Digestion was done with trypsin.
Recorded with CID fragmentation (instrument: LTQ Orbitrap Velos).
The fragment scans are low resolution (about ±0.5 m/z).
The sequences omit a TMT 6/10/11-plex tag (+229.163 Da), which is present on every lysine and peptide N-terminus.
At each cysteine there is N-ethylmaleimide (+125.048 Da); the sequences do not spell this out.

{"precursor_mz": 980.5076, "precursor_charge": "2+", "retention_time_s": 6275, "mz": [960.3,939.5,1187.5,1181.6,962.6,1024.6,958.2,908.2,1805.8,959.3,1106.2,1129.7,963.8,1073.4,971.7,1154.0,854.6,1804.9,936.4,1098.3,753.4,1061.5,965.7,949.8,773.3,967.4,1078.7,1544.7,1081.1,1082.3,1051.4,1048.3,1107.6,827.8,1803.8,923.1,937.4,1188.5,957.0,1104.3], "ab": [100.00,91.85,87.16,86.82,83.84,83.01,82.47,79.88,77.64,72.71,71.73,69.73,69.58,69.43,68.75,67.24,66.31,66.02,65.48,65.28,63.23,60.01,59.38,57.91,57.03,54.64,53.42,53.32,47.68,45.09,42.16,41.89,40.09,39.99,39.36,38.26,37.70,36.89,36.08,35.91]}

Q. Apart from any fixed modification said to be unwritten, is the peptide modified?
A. No reportable modification.

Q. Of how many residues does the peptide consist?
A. It contains 11 residues.

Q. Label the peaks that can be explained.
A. {"y8": 1187.5, "y7": 1024.6, "precursor-H2O^2": 971.7, "y5": 854.6, "b4": 936.4, "y4": 753.4, "b3": 773.3, "y6": 967.4, "y10": 1544.7, "b4 isotope": 937.4, "y8 isotope": 1188.5}

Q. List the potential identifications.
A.
1. WCEYGLTFTEK (very strong, 99%)

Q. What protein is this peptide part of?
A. Non-selective voltage-gated ion channel VDAC2 (Vdac2, Q60930), residues 76 to 86.

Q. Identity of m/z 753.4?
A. The signal at m/z 753.4 is annotated y4: the last 4 residues (FTEK), charge 1+.

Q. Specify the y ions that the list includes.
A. y4, y5, y6, y7, y8 and y10.

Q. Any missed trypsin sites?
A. It has none.